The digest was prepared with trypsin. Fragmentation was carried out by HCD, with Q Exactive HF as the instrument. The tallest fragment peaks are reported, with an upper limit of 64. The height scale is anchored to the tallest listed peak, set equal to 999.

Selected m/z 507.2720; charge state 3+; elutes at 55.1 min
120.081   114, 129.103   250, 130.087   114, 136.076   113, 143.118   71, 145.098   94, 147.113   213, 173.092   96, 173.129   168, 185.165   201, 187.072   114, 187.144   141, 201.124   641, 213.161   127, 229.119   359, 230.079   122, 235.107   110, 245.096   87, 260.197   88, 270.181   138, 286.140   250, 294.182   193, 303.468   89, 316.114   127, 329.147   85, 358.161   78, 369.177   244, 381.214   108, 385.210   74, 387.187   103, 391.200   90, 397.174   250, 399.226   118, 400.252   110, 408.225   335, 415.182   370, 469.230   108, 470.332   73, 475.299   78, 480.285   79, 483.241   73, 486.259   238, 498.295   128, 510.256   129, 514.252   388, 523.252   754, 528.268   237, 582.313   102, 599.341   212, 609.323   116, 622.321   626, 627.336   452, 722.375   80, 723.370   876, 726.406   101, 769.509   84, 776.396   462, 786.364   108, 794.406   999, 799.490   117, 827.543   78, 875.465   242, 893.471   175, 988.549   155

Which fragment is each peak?
147.113 -> y1 +K; 294.182 -> y2 +F; 408.225 -> y3 +N; 523.252 -> y4 +D; 622.321 -> y5 +V; 723.370 -> y6 +T; 794.406 -> y7 +A; 893.471 -> y8 +V; 229.119 -> b2 +VE; 358.161 -> b3 +E; 415.182 -> b4 +G; 514.252 -> b5 +V; 627.336 -> b6 +L; 726.406 -> b7 +V; 129.103 -> y1-H2O; 130.087 -> y1-NH3; 391.200 -> y3-NH3; 776.396 -> y7-H2O; 875.465 -> y8-H2O; 988.549 -> y9-H2O; 397.174 -> b4-H2O; 609.323 -> b6-H2O; 201.124 -> a2; 387.187 -> a4; 486.259 -> a5; 599.341 -> a6; 145.098 -> int. AT-CO; 173.092 -> int. AT; 185.165 -> int. VL-CO; 187.072 -> int. EG; 213.161 -> int. VL; 230.079 -> int. DN; 270.181 -> int. GVL; 286.140 -> int. EGV; 316.114 -> int. EEG; 329.147 -> int. VDN; 399.226 -> int. EGVL; 120.081 -> Imm-F

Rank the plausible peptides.
VEEGVLVATVDNFK
P(correct): 0.99

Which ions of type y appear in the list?
y1, y2, y3, y4, y5, y6, y7 and y8.

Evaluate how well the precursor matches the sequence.
Calc. m/z 507.2716, error +0.8 ppm.

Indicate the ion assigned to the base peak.
The peak at m/z 794.406 is y7: the last 7 residues (ATVDNFK), charge 1+.

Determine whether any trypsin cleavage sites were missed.
None present.